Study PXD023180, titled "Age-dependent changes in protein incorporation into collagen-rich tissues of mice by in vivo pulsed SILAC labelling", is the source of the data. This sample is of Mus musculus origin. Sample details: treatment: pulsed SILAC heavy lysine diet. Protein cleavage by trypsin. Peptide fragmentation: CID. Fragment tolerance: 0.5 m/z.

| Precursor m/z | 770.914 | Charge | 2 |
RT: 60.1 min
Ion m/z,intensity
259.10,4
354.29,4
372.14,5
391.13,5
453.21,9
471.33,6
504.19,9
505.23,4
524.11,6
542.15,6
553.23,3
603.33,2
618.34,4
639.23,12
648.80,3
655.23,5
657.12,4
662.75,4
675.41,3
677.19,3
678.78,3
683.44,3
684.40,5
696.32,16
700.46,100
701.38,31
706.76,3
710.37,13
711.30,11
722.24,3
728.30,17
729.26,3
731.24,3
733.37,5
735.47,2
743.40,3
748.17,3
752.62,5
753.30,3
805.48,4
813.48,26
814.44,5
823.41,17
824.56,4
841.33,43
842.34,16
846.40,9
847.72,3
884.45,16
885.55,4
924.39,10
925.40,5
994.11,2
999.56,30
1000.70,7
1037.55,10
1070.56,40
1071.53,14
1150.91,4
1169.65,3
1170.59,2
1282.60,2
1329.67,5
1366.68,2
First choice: EELVADALPVLTDR
Chance of being right: 0.99
Other contenders: none
Modified residues: none
Formula: C67H113N17O24
Theoretical neutral mass: 1539.8144 Da
Share of listed intensity explained: 77%
Backbone bonds with an ion: 11 of 13
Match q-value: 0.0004
Precursor neutral mass: 1539.813 Da
Order taken from the database: T12-D13
Interpreted peaks: 391.13 = y3; 504.19 = y4; 603.33 = y5; 700.46 = y6; 813.48 = y7; 884.45 = y8; 999.56 = y9; 1070.56 = y10; 1169.65 = y11; 259.10 = b2; 372.14 = b3; 471.33 = b4; 542.15 = b5; 728.30 = b7; 841.33 = b8; 1037.55 = b10; 1366.68 = b13; 683.44 = y6-17; 354.29 = b3-18; 453.21 = b4-18; 639.23 = b6-18; 710.37 = b7-18; 823.41 = b8-18; 505.23 = y4 isotope; 701.38 = y6 isotope; 729.26 = b7 isotope; 814.44 = y7 isotope; 824.56 = b8-18 isotope; 842.34 = b8 isotope; 885.55 = y8 isotope; 1000.70 = y9 isotope; 1071.53 = y10 isotope; 1170.59 = y11 isotope